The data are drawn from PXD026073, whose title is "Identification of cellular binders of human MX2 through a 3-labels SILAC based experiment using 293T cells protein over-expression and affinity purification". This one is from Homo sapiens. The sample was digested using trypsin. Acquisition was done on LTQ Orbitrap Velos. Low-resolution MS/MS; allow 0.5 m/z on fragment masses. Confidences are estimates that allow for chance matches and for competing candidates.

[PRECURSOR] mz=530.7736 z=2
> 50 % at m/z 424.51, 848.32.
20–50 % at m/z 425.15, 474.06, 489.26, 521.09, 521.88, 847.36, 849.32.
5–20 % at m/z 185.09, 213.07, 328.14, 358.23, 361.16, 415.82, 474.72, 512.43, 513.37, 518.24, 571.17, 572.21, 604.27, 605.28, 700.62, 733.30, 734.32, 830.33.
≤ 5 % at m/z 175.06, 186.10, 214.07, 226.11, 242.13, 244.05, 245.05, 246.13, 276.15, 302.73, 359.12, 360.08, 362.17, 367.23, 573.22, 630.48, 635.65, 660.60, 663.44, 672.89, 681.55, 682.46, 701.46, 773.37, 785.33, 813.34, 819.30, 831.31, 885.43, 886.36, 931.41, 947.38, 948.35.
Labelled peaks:
- y1, 175.06
- y2, 361.16
- y3, 489.26
- y4, 604.27
- y4(2+), 302.73
- y5, 733.30
- y5(2+), 367.23
- y6, 848.32
- y6(2+), 424.51
- y7, 947.38
- y7(2+), 474.06
- b2, 213.07
- b3, 328.14
- b5, 572.21
- b7, 886.36
- y6-H2O, 830.33
- y6-H2O(2+), 415.82
- a2, 185.09
- precursor-H2O(2+), 521.88
- y2+i, 362.17
- b5+i, 573.22
- y4+i, 605.28
- y5+i, 734.32
- y6+i, 849.32
- y7+i, 948.35
Proposed sequence: LVN[+0.9840]EDKWR
Confidence: 99%
Modifications: deamidation on N3 | Precursor mass error: -2.1 ppm | Bonds covered: 7 of 7 | Protein match: Interferon-induced GTP-binding protein Mx1 (MX1, P20591) | Position in protein: 114-121 | Organism: Homo sapiens | Observed mass: 1059.533 Da